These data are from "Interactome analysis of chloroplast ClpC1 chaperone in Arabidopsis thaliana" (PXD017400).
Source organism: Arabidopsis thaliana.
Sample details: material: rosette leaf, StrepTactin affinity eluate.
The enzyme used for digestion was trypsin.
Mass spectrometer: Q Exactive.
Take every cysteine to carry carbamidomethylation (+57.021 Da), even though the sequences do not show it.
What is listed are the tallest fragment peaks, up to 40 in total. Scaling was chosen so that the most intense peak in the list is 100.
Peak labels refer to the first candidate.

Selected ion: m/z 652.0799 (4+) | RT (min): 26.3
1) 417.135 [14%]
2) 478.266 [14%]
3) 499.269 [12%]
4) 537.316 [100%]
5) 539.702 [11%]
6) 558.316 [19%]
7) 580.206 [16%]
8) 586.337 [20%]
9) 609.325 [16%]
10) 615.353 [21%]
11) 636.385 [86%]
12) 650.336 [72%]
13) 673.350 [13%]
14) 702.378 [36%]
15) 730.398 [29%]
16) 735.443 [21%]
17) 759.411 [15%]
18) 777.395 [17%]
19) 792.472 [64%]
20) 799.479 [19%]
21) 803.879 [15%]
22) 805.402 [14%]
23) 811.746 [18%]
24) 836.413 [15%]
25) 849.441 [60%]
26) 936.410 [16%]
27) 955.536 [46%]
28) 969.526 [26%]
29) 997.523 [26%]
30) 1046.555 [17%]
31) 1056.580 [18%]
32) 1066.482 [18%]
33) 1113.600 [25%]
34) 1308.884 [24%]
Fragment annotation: 478.266 = y_8++, 537.316 = y_4+, 580.206 = b_4+, 636.385 = y_5+, 650.336 = y_12++, 730.398 = y_19+++, 735.443 = y_6+, 792.472 = y_7+, 936.410 = b_7+, 955.536 = y_8+, 1056.580 = y_9+, 1113.600 = y_10+
What it could be:
1. (+42.01)-MDQYEKVEKIGEGTYGVVYKAR (prob. 0.95)
Mods: acetylation on the N-terminus; Chemical formula: C116H181N29O37S; Precursor mass error: +0.4 ppm; Matched intensity: 53%; Measured neutral mass: 2604.290 Da; Order taken from the database: M1-Q3, E5-V7, E8-I10, G11-E12, Y19-R22